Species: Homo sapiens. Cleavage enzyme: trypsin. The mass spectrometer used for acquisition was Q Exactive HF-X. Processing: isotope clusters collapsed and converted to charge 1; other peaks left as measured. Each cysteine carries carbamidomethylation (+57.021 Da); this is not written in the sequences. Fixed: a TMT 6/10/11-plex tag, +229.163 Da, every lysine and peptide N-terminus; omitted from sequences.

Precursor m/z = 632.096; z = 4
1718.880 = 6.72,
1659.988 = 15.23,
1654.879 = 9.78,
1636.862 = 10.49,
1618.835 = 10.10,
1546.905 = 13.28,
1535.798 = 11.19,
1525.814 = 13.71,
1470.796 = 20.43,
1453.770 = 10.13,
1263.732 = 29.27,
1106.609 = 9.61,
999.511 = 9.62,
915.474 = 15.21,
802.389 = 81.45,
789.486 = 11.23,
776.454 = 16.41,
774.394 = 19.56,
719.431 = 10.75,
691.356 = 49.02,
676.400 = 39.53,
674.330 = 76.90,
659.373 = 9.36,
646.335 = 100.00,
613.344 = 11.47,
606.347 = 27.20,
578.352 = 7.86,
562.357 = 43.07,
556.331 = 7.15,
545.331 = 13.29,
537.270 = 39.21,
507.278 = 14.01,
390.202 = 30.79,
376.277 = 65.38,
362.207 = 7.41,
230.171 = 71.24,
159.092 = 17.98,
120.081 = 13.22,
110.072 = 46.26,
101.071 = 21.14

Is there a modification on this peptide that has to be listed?
Yes. Present: oxidation on M6.

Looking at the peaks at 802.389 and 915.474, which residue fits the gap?
A residue mass of 113.084, that of leucine or isoleucine (L/I), matches the observed gap of 113.085.

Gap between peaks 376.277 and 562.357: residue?
Between the peaks lies a gap of 186.080, matching tryptophan (W), for which the residue mass is 186.079.

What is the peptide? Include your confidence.
CFHQLM(+15.99)KDTTLNWK (confidence 99%)

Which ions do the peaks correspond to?
646.335 (a3), 802.389 (b4), 674.330 (b3), 230.171 (cleaved tag), 376.277 (y1), 110.072 (imm. H), 562.357 (y2), 676.400 (y3), 537.270 (b2), 390.202 (b1), 101.071 (imm. Q), 1470.796 (b8-CH4SO), 774.394 (a4), 159.092 (imm. W), 1659.988 (y10-CH4SO), 915.474 (b5), 545.331 (y2-NH3), 1546.905 (y9-CH4SO), 120.081 (imm. F), 789.486 (y4), 1106.609 (y7), 659.373 (y3-NH3), 362.207 (a1), 1718.880 (b10-H2O)

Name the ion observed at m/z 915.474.
Assignment for m/z 915.474: b5, i.e. the first 5 residues (CFHQL), charge 1+.

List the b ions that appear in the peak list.
b1, b2, b3, b4 and b5.

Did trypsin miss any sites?
1, located after K7.

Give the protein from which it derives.
Thymidylate kinase (DTYMK, P23919), residues 163 to 176.